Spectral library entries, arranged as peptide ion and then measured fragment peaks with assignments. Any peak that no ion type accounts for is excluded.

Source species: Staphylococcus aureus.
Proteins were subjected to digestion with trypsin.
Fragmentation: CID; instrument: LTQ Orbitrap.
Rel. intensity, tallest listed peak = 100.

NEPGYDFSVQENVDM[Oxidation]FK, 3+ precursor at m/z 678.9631
<peaks>
#1 m/z: 244.0926; Int: 11 [b2]
#2 m/z: 505.2200; Int: 10 [y8-NH3++]
#3 m/z: 513.7313; Int: 13 [y8++]
#4 m/z: 556.2439; Int: 24 [y4]
#5 m/z: 561.2305; Int: 8 [b5]
#6 m/z: 563.2662; Int: 7 [y9++]
#7 m/z: 667.2774; Int: 9 [int(PGYDFS)]
#8 m/z: 769.3555; Int: 13 [y6]
#9 m/z: 823.3282; Int: 11 [b7]
#10 m/z: 887.8861; Int: 11 [y15-NH3++]
#11 m/z: 892.3468; Int: 9 [b8-H2O]
#12 m/z: 896.3984; Int: 100 [y15++]
#13 m/z: 910.3601; Int: 9 [b8]
#14 m/z: 1009.4279; Int: 17 [b9]
#15 m/z: 1026.4574; Int: 12 [y8]
#16 m/z: 1137.4858; Int: 8 [b10]
</peaks>
Match confidence: near certain, 99%